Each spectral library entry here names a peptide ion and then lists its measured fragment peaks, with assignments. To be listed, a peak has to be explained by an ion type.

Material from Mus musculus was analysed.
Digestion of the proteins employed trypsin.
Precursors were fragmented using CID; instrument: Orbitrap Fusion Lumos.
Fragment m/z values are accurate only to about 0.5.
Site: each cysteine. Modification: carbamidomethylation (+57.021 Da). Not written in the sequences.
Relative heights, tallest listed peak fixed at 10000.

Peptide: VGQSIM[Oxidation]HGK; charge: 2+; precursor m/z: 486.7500
285.3 : 283 = b3,
341.3 : 290 = y3,
437.4 : 1395 = y8++,
468.5 : 1511 = b5-NH3,
477.9 : 10000 = precursor-H2O++,
601.4 : 289 = y5,
688.4 : 1088 = y6,
689.4 : 314 = y6 M+1,
769.3 : 244 = b7
Confidence: very high

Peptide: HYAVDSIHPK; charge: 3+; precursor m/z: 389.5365
244.2 : 1651 = y2,
291.3 : 2433 = y5++,
348.9 : 1315 = y6++,
354.3 : 5466 = b3-H2O,
372.2 : 4500 = b3,
373.3 : 1103 = b3 M+1,
381.3 : 4808 = y3,
383.7 : 10000 = precursor-H2O+++,
462.2 : 1535 = b8++,
471.3 : 1515 = b4,
581.4 : 1475 = y5,
586.2 : 1631 = b5
Confidence: very high